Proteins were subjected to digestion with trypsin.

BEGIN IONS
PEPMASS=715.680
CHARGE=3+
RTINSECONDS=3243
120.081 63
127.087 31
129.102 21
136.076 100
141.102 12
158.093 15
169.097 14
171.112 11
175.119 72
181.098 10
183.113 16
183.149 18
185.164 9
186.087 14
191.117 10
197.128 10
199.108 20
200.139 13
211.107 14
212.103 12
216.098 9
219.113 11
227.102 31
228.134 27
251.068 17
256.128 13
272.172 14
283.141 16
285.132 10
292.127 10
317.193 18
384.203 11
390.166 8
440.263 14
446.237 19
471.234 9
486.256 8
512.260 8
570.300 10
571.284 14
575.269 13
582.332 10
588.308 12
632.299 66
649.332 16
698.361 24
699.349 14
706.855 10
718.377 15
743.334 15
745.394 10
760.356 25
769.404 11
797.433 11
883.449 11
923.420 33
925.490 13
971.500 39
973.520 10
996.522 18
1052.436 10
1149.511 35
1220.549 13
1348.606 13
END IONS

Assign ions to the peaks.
{"175.12": "y1 +R", "317.19": "y3 +AA", "446.24": "y4 +E", "575.27": "y5 +E", "632.30": "y6 +G", "760.36": "y7 +Q", "923.42": "y8 +Y", "1149.51": "y10 +PE", "1220.55": "y11 +A", "1348.61": "y12 +Q", "228.13": "b2 +IN", "698.36": "b6", "797.43": "b7 +V", "925.49": "b8 +Q", "996.52": "b9 +A", "158.09": "y1-NH3", "743.33": "y7-NH3", "211.11": "b2-NH3", "200.14": "a2", "141.10": "int. AP-CO", "169.10": "int. AP", "186.09": "int. QG", "199.11": "int. PE-CO", "227.10": "int. PE", "285.13": "int. FH", "292.13": "int. YQ", "384.20": "int. VFH", "390.17": "int. PEY", "471.23": "int. SVFH", "512.26": "int. FHVQ", "120.08": "Imm-F", "136.08": "Imm-Y"}

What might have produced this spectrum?
INSVFHVQAPEYQGEEAAR
Probability: 0.90

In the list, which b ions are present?
b2, b6, b7, b8 and b9.

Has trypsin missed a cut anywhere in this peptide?
No missed sites.

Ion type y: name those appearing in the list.
y1, y3, y4, y5, y6, y7, y8, y10, y11 and y12.